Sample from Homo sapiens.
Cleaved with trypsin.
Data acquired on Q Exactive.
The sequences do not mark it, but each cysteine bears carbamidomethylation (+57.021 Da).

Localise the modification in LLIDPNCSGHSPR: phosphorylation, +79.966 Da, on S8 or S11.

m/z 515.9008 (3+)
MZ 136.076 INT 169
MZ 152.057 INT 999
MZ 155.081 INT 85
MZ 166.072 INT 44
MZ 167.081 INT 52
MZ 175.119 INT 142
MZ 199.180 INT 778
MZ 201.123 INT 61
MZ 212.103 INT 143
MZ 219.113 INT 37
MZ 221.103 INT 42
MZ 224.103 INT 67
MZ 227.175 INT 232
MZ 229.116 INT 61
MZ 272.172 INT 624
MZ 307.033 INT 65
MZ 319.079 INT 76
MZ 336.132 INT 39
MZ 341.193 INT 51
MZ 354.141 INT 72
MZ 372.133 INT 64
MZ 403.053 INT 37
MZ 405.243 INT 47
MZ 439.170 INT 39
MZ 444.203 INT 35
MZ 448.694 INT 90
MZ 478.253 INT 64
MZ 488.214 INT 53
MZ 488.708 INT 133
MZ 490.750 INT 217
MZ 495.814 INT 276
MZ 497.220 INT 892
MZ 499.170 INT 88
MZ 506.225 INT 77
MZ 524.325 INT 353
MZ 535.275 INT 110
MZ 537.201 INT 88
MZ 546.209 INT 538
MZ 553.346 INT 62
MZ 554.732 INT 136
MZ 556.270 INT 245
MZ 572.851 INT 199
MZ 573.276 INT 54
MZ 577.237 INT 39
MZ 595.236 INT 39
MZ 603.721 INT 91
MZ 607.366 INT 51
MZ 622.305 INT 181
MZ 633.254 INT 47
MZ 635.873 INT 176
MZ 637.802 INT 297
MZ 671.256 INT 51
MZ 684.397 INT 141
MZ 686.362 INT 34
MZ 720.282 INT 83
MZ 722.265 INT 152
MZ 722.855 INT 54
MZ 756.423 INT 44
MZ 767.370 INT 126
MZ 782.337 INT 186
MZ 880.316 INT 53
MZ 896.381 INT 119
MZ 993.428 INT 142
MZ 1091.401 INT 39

The modification lies on S11, hence LLIDPNCSGHS(+79.97)PR. y3 at 439.170 and y5 at 633.254: consistent with S11, not with S8.

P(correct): 99%
Peaks accounted for:
175.119 y1 +R
272.172 y2 +P
439.170 y3 +S(+79.97)
633.254 y5 +GH
720.282 y6 +S
880.316 y7 +C
1091.401 y9 +PN
546.209 y9²⁺
603.721 y10²⁺ +D
227.175 b2 +LL
341.193 y3-H3PO4
478.253 y4-H3PO4
535.275 y5-H3PO4
622.305 y6-H3PO4
782.337 y7-H3PO4
896.381 y8-H3PO4
448.694 y8-H3PO4²⁺
993.428 y9-H3PO4
497.220 y9-H3PO4²⁺
537.201 y9-H2O²⁺
554.732 y10-H3PO4²⁺
199.180 a2
201.123 internal ID-CO
212.103 internal PN
229.116 internal ID
372.133 internal PNC